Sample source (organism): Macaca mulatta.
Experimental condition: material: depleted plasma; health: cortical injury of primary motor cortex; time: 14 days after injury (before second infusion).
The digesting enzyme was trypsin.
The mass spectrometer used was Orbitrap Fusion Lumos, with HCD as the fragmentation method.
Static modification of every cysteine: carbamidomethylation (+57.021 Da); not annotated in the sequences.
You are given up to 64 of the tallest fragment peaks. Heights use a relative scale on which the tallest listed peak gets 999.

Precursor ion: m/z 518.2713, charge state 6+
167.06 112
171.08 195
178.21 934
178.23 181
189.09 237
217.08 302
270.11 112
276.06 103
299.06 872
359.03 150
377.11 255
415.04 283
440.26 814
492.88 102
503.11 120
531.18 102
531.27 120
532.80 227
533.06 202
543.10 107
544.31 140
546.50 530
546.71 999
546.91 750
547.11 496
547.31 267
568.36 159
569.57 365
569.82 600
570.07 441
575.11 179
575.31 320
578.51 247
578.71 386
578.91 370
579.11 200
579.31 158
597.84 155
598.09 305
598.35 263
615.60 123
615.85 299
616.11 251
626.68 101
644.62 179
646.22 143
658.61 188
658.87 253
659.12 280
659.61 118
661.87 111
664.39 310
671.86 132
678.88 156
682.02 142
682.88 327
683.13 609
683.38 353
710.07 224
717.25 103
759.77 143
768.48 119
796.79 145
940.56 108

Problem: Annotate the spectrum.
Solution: 440.26 -> y4; 568.36 -> y5; 768.48 -> y7; 940.56 -> y9; 544.31 -> y10²⁺; 626.68 -> y16³⁺; 664.39 -> y17³⁺; 710.07 -> y18³⁺; 796.79 -> y20³⁺; 217.08 -> b2; 377.11 -> b3; 531.18 -> b5; 646.22 -> b6; 717.25 -> b7; 189.09 -> a2

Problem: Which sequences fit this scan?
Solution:
1. TDCPGDALFHLLRTWPHFTATVKPRPA, confident

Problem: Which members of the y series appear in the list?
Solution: y4, y5, y7, y9, y10, y16, y17, y18 and y20.

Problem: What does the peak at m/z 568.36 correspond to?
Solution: The peak at m/z 568.36 belongs to y5, i.e. the last 5 residues (KPRPA), charge 1+.

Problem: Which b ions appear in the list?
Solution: b2, b3, b5, b6 and b7.

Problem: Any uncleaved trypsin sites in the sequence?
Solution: The sequence shows 1: after R13.